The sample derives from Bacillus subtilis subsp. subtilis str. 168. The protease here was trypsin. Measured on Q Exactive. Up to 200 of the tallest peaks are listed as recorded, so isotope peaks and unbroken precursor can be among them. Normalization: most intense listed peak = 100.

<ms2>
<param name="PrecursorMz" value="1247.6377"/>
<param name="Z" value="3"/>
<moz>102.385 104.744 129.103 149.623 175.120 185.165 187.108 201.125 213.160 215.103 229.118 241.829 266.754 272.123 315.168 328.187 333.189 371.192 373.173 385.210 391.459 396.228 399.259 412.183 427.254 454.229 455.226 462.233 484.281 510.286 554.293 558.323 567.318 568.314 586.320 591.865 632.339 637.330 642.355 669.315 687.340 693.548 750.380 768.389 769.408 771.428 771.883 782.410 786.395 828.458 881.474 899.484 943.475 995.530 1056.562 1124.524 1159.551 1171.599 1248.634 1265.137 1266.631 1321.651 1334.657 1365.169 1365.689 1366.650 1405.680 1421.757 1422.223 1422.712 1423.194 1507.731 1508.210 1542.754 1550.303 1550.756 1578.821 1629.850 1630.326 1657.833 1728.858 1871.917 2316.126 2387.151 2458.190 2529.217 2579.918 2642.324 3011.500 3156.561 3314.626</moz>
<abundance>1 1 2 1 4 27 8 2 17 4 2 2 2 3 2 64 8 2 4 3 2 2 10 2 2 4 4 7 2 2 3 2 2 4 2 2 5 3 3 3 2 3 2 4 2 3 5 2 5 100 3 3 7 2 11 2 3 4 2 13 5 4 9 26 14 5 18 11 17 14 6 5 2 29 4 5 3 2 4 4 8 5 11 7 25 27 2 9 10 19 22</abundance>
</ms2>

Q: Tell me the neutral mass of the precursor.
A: 3739.891 Da [(m/z − 1.00728) × 3].

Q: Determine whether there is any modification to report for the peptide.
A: Yes. Mods: methylation on E21.

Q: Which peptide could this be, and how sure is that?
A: VIDVGTGSGILSIAAAMLEAE(me)SVHAYDLDPVAVESAR - very likely or VIDVGTGSGILSIAAAMLE(me)AESVHAYDLDPVAVESAR - long shot
The fragments leave the site open.

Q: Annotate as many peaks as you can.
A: 175.12 y1+; 333.19 y3+; 462.23 y4+; 632.34 y6+; 828.46 y8+; 943.48 y9+; 1056.56 y10+; 1171.60 y11+; 1334.66 y12+; 1405.68 y13+; 1542.75 y14+; 771.88 y14++; 1728.86 y16+; 1871.92 y17+; 2316.13 y21+; 2387.15 y22+; 2458.19 y23+; 2529.22 y24+; 1265.14 y24++; 2642.32 y25+; 1321.65 y25++; 1365.17 y26++; 1550.30 y30++; 3156.56 y31+; 1578.82 y31++; 3314.63 y33+; 1657.83 y33++; 213.16 b2+; 328.19 b3+; 427.25 b4+; 484.28 b5+; 642.36 b7+; 786.40 b9+; 899.48 b10+; 567.32 b6-H2O+; 768.39 b9-H2O+; 881.47 b10-H2O+; 185.17 a2+; 399.26 a4+; 187.11 internal SV; 201.13 internal LS; 215.10 internal DV; 229.12 internal ID; 272.12 internal DVG; 315.17 internal VGTG; 373.17 internal DVGT; 385.21 internal IDVG